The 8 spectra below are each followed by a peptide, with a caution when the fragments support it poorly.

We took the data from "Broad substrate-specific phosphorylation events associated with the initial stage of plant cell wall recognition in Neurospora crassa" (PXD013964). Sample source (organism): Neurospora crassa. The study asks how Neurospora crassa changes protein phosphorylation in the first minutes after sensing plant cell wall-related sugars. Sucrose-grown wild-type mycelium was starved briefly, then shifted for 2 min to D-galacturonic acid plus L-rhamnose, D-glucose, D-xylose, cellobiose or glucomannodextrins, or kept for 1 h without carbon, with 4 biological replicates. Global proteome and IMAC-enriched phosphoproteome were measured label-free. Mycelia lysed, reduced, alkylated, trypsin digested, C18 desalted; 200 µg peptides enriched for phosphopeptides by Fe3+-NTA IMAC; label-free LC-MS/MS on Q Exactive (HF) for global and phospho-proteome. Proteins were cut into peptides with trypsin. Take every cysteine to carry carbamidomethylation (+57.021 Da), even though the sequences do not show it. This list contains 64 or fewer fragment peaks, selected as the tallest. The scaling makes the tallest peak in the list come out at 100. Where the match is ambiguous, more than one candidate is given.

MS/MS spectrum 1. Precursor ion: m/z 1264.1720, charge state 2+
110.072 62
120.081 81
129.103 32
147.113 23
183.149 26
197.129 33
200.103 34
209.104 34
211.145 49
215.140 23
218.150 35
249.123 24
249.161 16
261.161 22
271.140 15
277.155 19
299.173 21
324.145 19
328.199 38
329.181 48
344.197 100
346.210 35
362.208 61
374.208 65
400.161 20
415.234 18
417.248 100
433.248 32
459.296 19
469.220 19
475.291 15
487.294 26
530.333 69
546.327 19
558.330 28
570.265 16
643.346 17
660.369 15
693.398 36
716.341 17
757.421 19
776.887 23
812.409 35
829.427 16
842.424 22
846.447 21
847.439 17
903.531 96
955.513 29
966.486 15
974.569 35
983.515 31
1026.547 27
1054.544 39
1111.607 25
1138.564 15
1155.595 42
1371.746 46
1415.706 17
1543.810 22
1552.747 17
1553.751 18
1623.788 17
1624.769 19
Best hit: not identified

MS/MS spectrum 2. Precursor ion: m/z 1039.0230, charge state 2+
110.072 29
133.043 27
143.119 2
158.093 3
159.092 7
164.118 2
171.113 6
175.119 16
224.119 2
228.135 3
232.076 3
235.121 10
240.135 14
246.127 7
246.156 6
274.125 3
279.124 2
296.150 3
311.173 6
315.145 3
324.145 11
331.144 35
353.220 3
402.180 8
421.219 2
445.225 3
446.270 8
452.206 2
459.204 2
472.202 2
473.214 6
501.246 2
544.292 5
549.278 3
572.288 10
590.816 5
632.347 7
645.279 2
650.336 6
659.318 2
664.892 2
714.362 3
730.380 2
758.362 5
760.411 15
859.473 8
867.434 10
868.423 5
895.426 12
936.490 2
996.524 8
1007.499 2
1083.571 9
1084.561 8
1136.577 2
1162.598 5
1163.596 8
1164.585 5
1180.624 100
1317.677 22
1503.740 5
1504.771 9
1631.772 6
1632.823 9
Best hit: no peptide assigned

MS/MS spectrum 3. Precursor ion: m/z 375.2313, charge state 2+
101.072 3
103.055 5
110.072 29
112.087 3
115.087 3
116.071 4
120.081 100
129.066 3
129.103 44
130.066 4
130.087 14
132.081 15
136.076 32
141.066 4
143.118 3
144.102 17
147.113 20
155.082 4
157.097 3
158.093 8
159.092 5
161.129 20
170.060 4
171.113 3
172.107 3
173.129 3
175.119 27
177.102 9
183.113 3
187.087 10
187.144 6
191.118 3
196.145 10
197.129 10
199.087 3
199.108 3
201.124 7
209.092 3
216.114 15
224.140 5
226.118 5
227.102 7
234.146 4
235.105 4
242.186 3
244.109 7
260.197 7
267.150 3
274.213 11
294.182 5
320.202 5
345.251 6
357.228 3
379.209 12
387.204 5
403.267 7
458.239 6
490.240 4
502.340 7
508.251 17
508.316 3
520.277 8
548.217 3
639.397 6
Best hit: not identified

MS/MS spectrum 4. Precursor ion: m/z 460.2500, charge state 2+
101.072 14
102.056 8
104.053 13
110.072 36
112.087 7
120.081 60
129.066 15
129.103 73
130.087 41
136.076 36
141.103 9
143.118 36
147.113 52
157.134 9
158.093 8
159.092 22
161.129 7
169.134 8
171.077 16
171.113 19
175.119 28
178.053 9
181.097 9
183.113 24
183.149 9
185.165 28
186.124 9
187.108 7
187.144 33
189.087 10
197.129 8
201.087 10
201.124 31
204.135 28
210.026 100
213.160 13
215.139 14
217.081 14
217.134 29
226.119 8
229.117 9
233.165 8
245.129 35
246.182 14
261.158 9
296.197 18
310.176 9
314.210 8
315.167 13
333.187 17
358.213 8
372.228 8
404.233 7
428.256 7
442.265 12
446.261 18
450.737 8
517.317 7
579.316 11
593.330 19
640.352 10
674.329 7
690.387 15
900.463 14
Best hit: LDPFLEGK with an M+1 precursor
Match confidence: 85%
Interpreted peaks:
129.10,y1-18
120.08,imm. F
147.11,y1
130.09,y1-17
201.12,a2
204.14,y2
593.33,y5
446.26,y4
690.39,y6
315.17,y3-18
186.12,y2-18
229.12,b2
102.06,imm. E
358.21,PFL internal
428.26,y4-18
187.11,y2-17

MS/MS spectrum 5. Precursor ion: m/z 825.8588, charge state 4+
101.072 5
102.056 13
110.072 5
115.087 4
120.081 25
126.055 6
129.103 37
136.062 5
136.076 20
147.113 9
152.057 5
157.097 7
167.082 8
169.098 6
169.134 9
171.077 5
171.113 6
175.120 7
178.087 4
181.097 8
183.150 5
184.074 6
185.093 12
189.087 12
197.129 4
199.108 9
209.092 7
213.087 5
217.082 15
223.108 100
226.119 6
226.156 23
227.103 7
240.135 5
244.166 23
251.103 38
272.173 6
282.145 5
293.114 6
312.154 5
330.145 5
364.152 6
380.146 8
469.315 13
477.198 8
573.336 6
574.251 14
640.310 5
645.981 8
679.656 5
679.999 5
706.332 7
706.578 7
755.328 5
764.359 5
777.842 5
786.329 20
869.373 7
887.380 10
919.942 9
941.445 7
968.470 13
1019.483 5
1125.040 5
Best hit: unknown

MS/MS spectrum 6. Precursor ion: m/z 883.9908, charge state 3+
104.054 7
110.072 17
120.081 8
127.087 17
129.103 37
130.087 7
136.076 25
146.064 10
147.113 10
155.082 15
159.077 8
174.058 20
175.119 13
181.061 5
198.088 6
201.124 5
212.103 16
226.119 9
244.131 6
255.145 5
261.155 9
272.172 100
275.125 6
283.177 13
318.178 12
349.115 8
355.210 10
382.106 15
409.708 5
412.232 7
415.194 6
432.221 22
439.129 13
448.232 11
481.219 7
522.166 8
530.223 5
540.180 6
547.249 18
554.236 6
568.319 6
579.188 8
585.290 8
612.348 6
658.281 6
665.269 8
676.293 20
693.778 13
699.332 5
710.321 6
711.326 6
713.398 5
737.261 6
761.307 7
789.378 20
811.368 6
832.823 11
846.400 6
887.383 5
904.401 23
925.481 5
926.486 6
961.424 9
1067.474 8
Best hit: unknown

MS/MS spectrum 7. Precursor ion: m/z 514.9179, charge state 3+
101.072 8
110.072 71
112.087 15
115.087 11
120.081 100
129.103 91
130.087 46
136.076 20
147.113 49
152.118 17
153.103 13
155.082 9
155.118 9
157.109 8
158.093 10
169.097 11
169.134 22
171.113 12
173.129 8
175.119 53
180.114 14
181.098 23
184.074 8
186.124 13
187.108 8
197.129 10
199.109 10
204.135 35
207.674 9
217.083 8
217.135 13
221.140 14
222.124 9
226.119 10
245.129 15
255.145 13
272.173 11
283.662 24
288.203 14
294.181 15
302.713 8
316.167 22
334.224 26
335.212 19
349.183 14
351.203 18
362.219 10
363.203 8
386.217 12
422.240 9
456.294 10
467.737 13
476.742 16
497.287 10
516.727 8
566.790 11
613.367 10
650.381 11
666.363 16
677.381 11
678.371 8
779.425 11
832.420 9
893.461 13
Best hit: none found

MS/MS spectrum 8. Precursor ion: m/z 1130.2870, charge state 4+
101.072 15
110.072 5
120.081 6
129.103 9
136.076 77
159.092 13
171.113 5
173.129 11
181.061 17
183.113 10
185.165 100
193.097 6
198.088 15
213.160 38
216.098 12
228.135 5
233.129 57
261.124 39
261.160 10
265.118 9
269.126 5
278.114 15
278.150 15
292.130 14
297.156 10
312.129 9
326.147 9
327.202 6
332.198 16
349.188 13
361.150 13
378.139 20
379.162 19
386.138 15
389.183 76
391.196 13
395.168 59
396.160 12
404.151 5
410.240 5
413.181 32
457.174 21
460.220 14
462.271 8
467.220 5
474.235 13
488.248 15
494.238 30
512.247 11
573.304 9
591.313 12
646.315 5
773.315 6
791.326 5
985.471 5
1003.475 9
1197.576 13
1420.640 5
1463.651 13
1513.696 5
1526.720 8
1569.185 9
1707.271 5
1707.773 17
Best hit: no reliable match